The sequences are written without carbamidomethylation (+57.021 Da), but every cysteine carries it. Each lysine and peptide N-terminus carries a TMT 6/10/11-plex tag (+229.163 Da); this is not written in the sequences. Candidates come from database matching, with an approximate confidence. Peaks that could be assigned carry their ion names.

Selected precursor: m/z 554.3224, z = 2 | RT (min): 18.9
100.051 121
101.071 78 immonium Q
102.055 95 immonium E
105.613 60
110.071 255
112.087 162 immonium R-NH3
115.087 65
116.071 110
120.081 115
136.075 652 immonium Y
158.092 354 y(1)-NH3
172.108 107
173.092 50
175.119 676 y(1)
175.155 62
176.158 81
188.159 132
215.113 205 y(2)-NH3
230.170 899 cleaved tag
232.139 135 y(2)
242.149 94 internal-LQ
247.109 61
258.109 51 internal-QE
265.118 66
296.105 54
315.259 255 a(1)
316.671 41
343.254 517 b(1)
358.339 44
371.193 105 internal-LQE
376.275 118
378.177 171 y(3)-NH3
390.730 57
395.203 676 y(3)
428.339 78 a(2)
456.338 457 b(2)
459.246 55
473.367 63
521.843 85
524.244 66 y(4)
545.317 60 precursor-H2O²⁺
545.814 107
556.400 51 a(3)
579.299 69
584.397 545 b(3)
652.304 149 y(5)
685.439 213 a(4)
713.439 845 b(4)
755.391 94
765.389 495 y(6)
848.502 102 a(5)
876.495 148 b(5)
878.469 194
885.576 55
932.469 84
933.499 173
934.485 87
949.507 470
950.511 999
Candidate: LLQEYGR [99%]
Theoretical neutral mass: 1106.6287 Da
Backbone bonds with an ion: 6 of 6
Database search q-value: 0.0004
Taxon: Gallus gallus
Order not shown by the fragments: none

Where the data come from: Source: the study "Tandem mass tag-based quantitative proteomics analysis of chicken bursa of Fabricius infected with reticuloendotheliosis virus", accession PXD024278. Biological source: Gallus gallus. Digested with trypsin. Fragmentation: HCD; instrument: Q Exactive Plus.